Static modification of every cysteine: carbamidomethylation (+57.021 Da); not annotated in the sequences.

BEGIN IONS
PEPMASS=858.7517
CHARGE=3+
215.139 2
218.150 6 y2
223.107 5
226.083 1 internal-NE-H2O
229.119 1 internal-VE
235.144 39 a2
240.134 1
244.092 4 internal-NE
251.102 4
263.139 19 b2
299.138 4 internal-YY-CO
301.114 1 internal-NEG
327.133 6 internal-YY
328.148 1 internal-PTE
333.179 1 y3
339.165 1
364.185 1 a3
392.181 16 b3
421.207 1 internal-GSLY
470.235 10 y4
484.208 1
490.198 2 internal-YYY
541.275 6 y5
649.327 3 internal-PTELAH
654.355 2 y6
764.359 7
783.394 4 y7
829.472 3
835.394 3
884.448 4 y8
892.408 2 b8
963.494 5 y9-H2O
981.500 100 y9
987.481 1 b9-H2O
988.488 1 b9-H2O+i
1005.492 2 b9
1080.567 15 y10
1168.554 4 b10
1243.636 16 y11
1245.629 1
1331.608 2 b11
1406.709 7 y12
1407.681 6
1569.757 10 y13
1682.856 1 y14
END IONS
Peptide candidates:
* YVEINEGSLYYYVPTELAHDAK [0.99]
PTMs: none | Formula: C119H172N26O38 | Calculated mass: 2573.2326 Da | Share of listed intensity explained: 89% | Bonds covered: 15 of 21 | Source protein: Putative membrane alanyl aminopeptidase (NVIE_018390, A0A060HHL3) | Position in protein: 206-227 | Taxon: Nitrososphaera viennensis | Neutral mass: 2573.233 Da | Residues whose order the peaks leave open: Y1-V2, I4-S8, A21-K22

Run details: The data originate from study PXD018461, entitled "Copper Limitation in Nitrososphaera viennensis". The sample was prepared from Nitrososphaera viennensis EN76. Conditions of this sample: strain: EN76; material: cells; treatment: copper limitation (TETA chelator); time: 13 days; extract: TRIzol protein extract. Enzyme: trypsin. Instrument | Q Exactive Plus. Fragments with a clear isotope pattern were recalculated as singly charged ions.